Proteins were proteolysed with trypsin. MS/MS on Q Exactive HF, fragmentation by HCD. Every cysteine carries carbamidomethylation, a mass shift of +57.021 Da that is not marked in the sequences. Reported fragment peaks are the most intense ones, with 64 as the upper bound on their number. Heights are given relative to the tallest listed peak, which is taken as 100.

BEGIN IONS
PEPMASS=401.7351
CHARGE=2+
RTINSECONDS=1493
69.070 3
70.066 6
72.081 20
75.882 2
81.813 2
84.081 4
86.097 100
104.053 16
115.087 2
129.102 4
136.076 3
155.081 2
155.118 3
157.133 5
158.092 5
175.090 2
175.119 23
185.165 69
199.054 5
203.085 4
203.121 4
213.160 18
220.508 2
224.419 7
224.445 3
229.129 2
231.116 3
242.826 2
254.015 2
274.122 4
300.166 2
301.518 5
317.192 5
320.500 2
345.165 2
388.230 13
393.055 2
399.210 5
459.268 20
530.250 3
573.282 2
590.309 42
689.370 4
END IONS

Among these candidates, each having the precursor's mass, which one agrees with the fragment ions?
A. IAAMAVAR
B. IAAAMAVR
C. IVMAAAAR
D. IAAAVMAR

IVMAAAAR, option C. The matched b and y ions number 2 for A, 2 for B, 7 for C and 2 for D.

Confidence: 99%
Fragment ions:
y1	175.12
y3	317.19
y4	388.23
y5	459.27
y6	590.31
y7	689.37
b2	213.16
y1-NH3	158.09
y2-NH3	229.13
y3-NH3	300.17
y6-NH3	573.28
a2	185.17
int. MA-CO	175.09
int. MA	203.09
int. VM-CO	203.12
int. VM	231.12
int. MAA	274.12
imm. V	72.08
imm. L/I	86.10
imm. M	104.05